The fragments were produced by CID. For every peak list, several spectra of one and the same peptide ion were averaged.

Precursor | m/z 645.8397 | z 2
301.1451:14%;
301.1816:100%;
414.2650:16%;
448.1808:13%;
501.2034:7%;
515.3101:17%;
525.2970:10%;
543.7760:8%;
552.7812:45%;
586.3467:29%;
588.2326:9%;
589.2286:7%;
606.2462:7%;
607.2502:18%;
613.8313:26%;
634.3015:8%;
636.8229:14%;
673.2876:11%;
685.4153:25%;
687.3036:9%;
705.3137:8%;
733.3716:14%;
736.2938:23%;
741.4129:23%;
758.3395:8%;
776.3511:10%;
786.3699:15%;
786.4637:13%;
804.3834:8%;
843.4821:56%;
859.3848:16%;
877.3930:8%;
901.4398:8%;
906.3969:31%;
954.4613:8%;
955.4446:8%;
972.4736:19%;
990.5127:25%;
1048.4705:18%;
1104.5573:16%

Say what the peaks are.
301.1816  y3
414.2650  y4
515.3101  y5
586.3467  y6
685.4153  y7
786.4637  y8
843.4821  y9
1104.5573  y11
552.7812  y11++
301.1451  b3
448.1808  b4
606.2462  b6
705.3137  b7
776.3511  b8
877.3930  b9
543.7760  y11-H2O++
588.2326  b6-H2O
687.3036  b7-H2O
758.3395  b8-H2O
859.3848  b9-H2O
972.4736  b10-H2O
613.8313  precursor-CH4SO++
636.8229  precursor-H2O++

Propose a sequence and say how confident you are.
SVNM(ox)GTVATIPGK (confidence 0.99)

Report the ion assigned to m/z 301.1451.
Assignment for m/z 301.1451: b3, i.e. the first 3 residues (SVN), charge 1+.